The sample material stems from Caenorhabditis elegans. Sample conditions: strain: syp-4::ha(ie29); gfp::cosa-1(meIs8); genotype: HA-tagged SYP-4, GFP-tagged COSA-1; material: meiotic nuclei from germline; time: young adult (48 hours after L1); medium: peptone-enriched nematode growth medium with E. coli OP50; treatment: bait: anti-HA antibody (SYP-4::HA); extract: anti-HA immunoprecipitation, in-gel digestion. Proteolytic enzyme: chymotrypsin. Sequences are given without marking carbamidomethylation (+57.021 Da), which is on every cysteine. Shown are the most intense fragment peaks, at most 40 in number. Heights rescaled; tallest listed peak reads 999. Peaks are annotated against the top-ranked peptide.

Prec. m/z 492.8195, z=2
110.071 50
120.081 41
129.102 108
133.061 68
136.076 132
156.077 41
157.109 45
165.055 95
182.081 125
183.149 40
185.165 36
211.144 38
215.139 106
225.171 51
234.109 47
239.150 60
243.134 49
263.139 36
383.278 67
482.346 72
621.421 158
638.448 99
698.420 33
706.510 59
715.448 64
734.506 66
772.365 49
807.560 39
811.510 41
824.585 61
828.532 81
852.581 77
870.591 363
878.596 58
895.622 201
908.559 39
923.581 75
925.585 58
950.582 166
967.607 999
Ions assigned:
133.061 y1
234.109 y2
383.278 b3
482.346 b4
621.421 b5-NH3
638.448 b5
698.420 y6-NH3
715.448 y6
734.506 b6-NH3
811.510 y7-NH3
824.585 a7
828.532 y7
852.581 b7
Peptide candidates:
  RLIVRITN, 0.99
Modified residues: none
Theoretical neutral mass: 983.6240 Da
Intensity explained: 23%
Bonds covered: 7 of 7
Termini: one end was not made by the enzyme
Stretches of unproven order: none